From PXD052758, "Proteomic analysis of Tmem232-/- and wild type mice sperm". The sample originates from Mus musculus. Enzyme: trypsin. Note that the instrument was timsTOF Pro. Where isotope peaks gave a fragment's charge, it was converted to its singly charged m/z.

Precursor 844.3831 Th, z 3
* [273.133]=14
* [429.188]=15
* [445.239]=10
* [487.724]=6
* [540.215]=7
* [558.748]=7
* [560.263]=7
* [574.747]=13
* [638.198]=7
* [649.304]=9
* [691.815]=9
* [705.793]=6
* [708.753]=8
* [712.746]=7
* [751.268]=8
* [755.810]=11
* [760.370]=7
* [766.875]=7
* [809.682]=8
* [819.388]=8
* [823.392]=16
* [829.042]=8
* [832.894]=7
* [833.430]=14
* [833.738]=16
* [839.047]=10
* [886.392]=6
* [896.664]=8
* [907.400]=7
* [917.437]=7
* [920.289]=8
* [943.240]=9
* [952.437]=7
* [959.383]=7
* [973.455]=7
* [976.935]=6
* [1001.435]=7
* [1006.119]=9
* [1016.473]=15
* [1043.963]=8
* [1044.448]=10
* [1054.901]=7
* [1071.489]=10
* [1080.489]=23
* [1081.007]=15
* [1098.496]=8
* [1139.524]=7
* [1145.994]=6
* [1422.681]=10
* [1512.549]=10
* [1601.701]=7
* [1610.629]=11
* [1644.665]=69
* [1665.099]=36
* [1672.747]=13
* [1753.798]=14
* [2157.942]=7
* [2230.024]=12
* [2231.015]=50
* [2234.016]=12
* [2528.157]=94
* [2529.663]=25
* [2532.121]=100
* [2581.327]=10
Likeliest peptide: NWAGAGHSLQQVSGHDYYN(deam)SNPK (85%)
Elemental formula: C110H155N33O37; Monoisotopic mass: 2530.1262 Da; Error: +0.5 ppm; Share of listed intensity explained: 20%; Cleavages seen: 8 of 22; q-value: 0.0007; Source protein: Sperm microtubule associated protein 1 (Spmap1, Q9DAQ5); Location: 98-120; Taxon: Mus musculus; Measured neutral mass: 2530.127 Da
Labelled peaks: 273.133 (a2); 429.188 (b4); 445.239 (y4); 540.215 (b6-NH3); 560.263 (y5); 823.392 (b16++); 886.392 (y7); 1001.435 (y8); 1016.473 (y18++); 1043.963 (b19++); 1071.489 (y20-H2O++); 1080.489 (y20++); 2231.015 (y21)